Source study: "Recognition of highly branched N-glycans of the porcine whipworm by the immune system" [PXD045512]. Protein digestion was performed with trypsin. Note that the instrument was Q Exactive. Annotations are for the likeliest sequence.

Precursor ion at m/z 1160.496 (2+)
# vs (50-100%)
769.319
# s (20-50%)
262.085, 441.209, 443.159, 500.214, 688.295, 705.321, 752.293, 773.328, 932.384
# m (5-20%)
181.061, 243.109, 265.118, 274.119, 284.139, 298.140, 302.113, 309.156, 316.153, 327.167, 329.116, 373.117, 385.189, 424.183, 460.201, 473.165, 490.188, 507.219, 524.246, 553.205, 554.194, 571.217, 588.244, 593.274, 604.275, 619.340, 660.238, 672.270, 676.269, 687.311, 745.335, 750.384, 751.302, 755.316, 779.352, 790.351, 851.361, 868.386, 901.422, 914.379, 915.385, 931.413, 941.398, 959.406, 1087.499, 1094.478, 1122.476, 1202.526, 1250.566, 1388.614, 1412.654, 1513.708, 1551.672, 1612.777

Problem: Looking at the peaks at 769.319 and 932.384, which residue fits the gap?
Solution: The spacing of 163.065 matches tyrosine (Y), whose residue mass is 163.063.

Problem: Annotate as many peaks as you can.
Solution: y2 = 329.12, y3 = 443.16, y4 = 571.22, y5 = 672.27, y6 = 769.32, y7 = 932.38, b2 = 302.11, b9 = 1202.53, b10 = 1388.61, b11 = 1551.67, y2-CH4SO = 265.12, y4-CH4SO = 507.22, y4-H2O = 553.21, y4-NH3 = 554.19, y6-CH4SO = 705.32, y6-H2O = 751.30, y6-NH3 = 752.29, y7-CH4SO = 868.39, y7-H2O = 914.38, y16-NH3++ = 1094.48, a2 = 274.12, int PTQ-H2O = 309.16, int PTQ = 327.17, int PWT = 385.19, int PTQN = 441.21, int C[Carbamidomethyl]LW = 460.20, int PWTD = 500.21, int PTQNM[Oxidation] = 588.24, int PWTDC[Carbamidomethyl]L = 773.33

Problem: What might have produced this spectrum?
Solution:
* DWKPWTDC[Carbamidomethyl]LWYPTQNM[Oxidation]Y (0.99)

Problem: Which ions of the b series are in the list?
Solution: b2, b9, b10 and b11.

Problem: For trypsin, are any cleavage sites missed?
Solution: Missed cleavages: none.

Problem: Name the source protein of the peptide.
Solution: Uncharacterized protein (M513_10152, A0A085LVK4), residues 32 to 48; it is shared, with other genes numbering 1.